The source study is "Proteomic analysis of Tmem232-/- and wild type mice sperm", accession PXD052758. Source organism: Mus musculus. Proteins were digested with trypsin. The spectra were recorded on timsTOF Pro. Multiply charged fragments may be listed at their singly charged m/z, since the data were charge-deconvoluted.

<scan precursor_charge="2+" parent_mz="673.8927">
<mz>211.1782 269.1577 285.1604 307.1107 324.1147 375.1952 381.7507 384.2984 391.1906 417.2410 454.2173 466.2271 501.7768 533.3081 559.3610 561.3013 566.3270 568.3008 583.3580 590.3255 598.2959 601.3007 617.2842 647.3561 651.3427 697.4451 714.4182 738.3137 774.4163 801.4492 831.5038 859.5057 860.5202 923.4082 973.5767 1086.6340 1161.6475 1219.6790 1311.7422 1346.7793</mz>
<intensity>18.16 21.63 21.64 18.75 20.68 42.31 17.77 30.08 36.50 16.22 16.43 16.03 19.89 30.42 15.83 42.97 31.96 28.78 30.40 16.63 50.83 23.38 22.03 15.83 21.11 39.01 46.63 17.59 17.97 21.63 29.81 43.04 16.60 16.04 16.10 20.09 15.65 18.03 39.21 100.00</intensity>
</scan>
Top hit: KGLIGNLYLNNK [99%]
Formula: C61H103N17O17; Monoisotopic mass: 1345.7718 Da; Share of listed intensity explained: 31%; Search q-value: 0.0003; Taxon: Mus musculus; Measured neutral mass: 1345.771 Da; Residues the ladder does not order: K1-G2, L3-N6, N11-K12
What each peak is: y3 at 375.20, b6-NH3 at 566.33, b6 at 583.36, y5 at 651.34, a8 at 831.50, b8 at 859.51, b10 at 1086.63, y10 at 1161.65, prec at 1346.78